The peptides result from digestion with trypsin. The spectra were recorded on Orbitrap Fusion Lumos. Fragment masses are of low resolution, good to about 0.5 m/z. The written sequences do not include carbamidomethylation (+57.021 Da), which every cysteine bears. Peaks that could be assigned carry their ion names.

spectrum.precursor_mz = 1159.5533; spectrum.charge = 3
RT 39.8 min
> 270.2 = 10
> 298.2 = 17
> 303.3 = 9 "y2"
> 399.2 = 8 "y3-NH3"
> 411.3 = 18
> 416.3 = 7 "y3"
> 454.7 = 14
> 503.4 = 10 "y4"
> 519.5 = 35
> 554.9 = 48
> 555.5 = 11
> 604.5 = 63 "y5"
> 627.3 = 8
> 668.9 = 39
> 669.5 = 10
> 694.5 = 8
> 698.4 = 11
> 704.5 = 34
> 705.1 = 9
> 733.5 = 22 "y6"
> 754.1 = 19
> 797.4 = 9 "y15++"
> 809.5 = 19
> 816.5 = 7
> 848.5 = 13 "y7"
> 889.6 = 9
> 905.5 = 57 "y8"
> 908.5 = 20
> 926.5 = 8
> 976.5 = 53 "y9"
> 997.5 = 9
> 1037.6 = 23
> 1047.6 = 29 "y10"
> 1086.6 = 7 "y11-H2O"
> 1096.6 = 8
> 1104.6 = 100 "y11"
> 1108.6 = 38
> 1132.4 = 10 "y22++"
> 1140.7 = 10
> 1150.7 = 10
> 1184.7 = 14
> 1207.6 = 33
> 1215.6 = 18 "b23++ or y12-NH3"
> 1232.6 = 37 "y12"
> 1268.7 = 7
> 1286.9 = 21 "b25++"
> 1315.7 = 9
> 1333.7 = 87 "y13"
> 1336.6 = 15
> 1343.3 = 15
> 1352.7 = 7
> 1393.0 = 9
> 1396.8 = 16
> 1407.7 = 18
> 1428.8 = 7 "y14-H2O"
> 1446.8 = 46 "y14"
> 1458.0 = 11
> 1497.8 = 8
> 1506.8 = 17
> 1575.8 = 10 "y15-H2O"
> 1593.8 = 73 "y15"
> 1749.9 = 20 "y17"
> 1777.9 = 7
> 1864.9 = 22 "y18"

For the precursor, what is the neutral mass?
3475.638 Da, from (m/z − 1.00728) × 3.

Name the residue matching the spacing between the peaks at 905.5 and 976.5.
The distance between the peaks is 71.0, which fits the residue mass of alanine (A), 71.0.

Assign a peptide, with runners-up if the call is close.
(ac)-M(ox)DVLPDADVEAVEAVDGVFLTQGAAGDETSIQR
Probability correct: 98%